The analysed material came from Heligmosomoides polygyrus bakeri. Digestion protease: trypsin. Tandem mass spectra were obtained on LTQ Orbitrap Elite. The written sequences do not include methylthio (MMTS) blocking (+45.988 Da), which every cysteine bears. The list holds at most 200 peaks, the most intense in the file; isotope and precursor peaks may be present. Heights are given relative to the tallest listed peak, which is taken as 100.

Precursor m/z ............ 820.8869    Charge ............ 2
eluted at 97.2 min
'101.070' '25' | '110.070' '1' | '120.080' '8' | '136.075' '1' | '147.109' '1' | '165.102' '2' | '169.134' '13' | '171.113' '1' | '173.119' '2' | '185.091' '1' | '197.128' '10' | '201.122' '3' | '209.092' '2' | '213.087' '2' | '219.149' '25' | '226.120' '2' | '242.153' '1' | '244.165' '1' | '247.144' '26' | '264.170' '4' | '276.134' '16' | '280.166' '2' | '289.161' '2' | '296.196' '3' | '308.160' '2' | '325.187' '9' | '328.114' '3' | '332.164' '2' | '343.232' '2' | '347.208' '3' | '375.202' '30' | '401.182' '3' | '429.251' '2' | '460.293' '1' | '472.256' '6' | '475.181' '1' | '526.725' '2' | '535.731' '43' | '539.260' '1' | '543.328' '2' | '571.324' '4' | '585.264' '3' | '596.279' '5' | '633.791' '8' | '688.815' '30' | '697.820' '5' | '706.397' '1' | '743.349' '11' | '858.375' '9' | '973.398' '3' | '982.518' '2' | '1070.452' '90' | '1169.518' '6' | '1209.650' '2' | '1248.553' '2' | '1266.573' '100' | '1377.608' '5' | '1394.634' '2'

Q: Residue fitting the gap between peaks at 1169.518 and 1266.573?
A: Gap 97.055: proline (P), residue mass 97.053.

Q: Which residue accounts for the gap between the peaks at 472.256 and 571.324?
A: Gap: 99.068 | Match: valine (V) | Residue mass: 99.068

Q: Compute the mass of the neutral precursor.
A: 1639.759 Da, the result of (m/z minus 1.00728) times 2.

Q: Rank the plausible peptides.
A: VFQPVPDDFGSYGGR
Match probability: 0.99
Next best: none

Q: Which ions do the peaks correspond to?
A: y12 (1266.573); y10 (1070.452); y10^2 (535.731); y13-18^2 (688.815); b3 (375.202); b2 (247.144); a2 (219.149); Imm-Q (101.070); internal-FQ (276.134); internal-PV-28 (169.134); y7 (743.349); internal-PV (197.128); internal-QPV (325.187); y8 (858.375); y12^2 (633.791); Imm-F (120.080); y11 (1169.518); b4 (472.256); y13-17 (1377.608); y6 (596.279); y13^2 (697.820); b5 (571.324); y11^2 (585.264); y9 (973.398); internal-PDD (328.114); a3 (347.208); y3 (289.161); y10-18^2 (526.725); y13 (1394.634); y12-18 (1248.553); a5 (543.328); internal-QP (226.120); internal-PD (213.087); y5 (539.260); Imm-Y (136.075); internal-PDDF (475.181); internal-PD-28 (185.091)